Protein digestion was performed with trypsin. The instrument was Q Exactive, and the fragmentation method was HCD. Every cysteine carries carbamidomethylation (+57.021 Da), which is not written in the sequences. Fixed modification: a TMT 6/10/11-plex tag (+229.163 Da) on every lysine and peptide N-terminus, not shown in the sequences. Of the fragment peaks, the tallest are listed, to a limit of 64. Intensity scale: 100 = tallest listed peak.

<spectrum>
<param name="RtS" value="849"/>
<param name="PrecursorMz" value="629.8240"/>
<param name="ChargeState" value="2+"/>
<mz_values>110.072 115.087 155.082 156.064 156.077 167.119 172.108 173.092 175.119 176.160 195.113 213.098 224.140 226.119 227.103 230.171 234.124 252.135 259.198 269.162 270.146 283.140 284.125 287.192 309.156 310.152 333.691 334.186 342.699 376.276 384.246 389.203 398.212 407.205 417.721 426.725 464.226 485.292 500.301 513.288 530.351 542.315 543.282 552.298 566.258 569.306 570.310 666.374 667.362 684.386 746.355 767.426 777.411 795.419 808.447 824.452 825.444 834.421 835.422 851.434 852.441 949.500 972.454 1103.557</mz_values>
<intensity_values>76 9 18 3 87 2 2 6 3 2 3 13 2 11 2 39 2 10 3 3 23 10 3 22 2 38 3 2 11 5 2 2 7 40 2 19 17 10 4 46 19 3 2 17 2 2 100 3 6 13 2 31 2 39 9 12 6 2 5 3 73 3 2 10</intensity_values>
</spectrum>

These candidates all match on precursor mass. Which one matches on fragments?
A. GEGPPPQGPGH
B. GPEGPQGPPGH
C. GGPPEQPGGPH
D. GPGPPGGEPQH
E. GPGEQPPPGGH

B fits best.

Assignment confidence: 99%
Peak assignments: b(4) (570.310), y(1) (156.077), H immonium (110.072), b(7) (852.441), b(3) (513.288), y(4) (407.205), b(6) (795.419), cleaved tag (230.171), y(3) (310.152), a(6) (767.426), b(1) (287.192), internal GP (155.082), y(5) (464.226), b(4)-H2O (552.298), y(2) (213.098), a(7) (824.452), internal PQ (226.119), internal GPQ (283.140), a(3) (485.292), internal GPP (252.135), b(5) (667.362), b(7)-NH3 (835.422), internal PEG (284.125), b(8) (949.500), a(1) (259.198), internal PP (195.113), a(4) (542.315), b(6)-H2O (777.411), y(8) (746.355), internal PP-CO (167.119), internal PEGPQG (566.258), b(2) (384.246), internal GPPG (309.156), internal PE (227.103), y(10) (972.454)